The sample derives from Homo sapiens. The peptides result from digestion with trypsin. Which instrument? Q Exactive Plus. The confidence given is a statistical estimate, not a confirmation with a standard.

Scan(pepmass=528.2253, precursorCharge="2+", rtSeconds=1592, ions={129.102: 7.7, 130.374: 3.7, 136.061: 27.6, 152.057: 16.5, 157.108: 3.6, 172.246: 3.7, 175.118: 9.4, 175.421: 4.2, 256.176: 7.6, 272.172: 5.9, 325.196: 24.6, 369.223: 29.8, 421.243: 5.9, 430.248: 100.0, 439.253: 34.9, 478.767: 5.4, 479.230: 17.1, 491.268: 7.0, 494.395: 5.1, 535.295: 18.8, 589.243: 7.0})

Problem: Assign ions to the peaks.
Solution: 157.11: y1-H2O; 175.12: y1; 256.18: b2; 272.17: y2; 325.20: b3-H3PO4; 369.22: y3; 479.23: p-H3PO4(2+); 535.30: y5-H3PO4; 589.24: b5-H3PO4

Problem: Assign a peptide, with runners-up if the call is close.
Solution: RVS(+79.97)PS(+79.97)PPR
Certainty: 0.99

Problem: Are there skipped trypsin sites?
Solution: Number missed: 1, directly after R1.

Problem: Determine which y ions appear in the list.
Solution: y1, y2 and y3.